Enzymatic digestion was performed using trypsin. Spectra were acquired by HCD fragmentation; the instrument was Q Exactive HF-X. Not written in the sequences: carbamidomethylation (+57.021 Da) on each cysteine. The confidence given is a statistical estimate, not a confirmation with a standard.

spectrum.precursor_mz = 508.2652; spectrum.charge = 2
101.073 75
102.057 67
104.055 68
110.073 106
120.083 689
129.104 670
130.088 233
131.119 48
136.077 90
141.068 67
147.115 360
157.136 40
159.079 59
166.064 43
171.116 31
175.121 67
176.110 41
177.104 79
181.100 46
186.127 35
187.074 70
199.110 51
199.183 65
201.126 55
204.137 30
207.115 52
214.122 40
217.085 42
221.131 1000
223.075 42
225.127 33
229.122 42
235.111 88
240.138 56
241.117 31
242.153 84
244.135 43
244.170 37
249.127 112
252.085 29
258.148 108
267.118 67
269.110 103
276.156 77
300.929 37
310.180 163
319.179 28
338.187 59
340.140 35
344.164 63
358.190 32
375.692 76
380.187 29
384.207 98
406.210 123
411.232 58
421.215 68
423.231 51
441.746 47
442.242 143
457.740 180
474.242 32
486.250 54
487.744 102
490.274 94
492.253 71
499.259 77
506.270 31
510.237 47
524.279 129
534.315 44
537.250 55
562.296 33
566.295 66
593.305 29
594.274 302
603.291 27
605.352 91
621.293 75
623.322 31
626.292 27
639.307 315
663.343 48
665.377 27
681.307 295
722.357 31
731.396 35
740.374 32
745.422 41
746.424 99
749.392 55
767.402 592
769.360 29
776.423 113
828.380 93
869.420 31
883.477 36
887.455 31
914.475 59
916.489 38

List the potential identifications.
  TFKDTFEK	0.99

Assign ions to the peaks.
Imm-E at 102.057; Imm-F at 120.083; y1-H2O at 129.104; y1-NH3 at 130.088; y1 at 147.115; internal DT at 217.085; a2 at 221.131; internal KD at 244.135; b2 at 249.127; y2-H2O at 258.148; y2 at 276.156; y6-NH3++ at 375.692; y6++ at 384.207; y3 at 423.231; y7++ at 457.740; b4-H2O at 474.242; b4 at 492.253; p-H2O++ at 499.259; y4-H2O at 506.270; y4 at 524.279; b5 at 593.305; y5-H2O at 621.293; y5 at 639.307; b6-H2O at 722.357; b6 at 740.374; y6-H2O at 749.392; y6 at 767.402; b7 at 869.420; y7 at 914.475

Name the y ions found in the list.
y1, y2, y3, y4, y5, y6 and y7.

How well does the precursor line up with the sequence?
The computed m/z is 508.2584; the error is therefore +13.4 ppm.

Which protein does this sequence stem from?
GNAT family N-acetyltransferase (RAK27_04335, A0AAW9JTF2, Carnobacterium maltaromaticum), residues 23 to 30.

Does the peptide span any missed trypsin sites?
Missed sites: 1, after K3.